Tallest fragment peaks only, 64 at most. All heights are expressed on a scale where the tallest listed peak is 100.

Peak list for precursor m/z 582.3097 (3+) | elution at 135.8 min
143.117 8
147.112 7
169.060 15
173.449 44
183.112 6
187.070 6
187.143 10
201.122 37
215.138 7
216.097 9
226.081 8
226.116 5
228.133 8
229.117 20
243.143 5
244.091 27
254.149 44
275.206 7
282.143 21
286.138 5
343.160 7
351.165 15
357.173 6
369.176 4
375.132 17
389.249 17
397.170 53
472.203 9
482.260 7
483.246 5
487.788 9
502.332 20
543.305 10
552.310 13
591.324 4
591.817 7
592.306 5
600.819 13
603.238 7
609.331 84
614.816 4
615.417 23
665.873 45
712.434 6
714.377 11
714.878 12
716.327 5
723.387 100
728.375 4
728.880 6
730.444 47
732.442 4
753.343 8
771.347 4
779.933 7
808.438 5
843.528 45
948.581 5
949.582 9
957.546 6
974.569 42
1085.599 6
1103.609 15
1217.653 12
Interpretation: EGIDINEMLDILNKK
Estimated probability: 99%
Mods: none
Chemical formula: C75H129N19O26S
Intensity explained: 79%
Species: Enterocloster hominis
Residues the ladder does not order: none
Identified fragments: 147.112 [y1] | 275.206 [y2] | 389.249 [y3] | 502.332 [y4] | 615.417 [y5] | 730.444 [y6] | 843.528 [y7] | 974.569 [y8] | 487.788 [y8^2+] | 1103.609 [y9] | 552.310 [y9^2+] | 1217.653 [y10] | 609.331 [y10^2+] | 665.873 [y11^2+] | 723.387 [y12^2+] | 779.933 [y13^2+] | 808.438 [y14^2+] | 187.070 [b2] | 771.347 [b7] | 712.434 [y6-H2O] | 957.546 [y8-NH3] | 1085.599 [y9-H2O] | 543.305 [y9-H2O^2+] | 600.819 [y10-NH3^2+] | 714.377 [y12-H2O^2+] | 714.878 [y12-NH3^2+] | 169.060 [b2-H2O] | 282.143 [b3-H2O] | 397.170 [b4-H2O] | 753.343 [b7-H2O] | 201.122 [ID-CO internal] | 216.097 [NE-CO internal] | 226.081 [NE-H2O internal] | 228.133 [IN internal] | 229.117 [ID internal] | 243.143 [NK internal] | 244.091 [NE internal] | 286.138 [GID internal] | 343.160 [DIN internal] | 375.132 [NEM internal] | 472.203 [DINE internal]

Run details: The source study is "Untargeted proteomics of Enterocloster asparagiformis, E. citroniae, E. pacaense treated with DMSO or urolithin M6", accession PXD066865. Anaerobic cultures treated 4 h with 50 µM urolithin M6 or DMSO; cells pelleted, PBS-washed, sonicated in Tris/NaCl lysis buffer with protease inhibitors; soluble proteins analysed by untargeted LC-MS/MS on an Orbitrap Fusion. Protein digestion was performed with trypsin. Instrument: Orbitrap Fusion.